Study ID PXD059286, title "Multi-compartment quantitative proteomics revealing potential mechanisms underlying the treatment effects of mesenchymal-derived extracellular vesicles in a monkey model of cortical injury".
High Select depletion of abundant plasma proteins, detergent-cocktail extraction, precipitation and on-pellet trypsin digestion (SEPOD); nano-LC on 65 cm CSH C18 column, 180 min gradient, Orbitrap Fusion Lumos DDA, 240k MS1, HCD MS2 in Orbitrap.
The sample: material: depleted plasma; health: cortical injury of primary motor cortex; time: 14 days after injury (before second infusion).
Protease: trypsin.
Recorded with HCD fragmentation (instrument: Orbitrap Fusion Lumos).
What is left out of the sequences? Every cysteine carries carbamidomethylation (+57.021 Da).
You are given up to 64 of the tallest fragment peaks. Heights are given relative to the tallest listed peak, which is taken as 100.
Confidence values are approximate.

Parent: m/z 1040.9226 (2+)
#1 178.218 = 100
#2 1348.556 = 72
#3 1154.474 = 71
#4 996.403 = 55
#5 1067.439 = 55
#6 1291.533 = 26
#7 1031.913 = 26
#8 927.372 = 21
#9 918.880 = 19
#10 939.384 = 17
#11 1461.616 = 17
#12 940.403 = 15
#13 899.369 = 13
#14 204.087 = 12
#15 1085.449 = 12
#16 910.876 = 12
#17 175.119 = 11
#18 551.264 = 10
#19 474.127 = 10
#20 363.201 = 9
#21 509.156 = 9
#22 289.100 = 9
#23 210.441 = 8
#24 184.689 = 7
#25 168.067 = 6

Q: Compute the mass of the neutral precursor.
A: Multiplying (m/z − 1.00728) by 2 gives a neutral mass of 2079.831 Da.

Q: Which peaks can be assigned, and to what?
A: y1 +R at 175.119; y3 +TS at 363.201; y5 +GM at 551.264; y8 +PCM at 939.384; y9 +G at 996.403; y10 +A at 1067.439; y11 +S at 1154.474; y12 +H at 1291.533; y13 +G at 1348.556; y14 +L at 1461.616; y17 2+ +SCQ at 918.880; b8 at 927.372; b10 +SA at 1085.449; b4-H2O at 474.127; a8 at 899.369; p-H2O 2+ at 1031.913

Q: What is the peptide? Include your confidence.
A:
1. EDSCQLGHSAGPCMGMTSR (very high, 99%)

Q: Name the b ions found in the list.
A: b8 and b10.

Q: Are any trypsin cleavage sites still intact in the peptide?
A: No missed sites.

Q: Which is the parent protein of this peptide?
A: Protein AMBP (AMBP, A0A5F8A822), residues 228 to 246 (not unique: other genes encoding it, 1).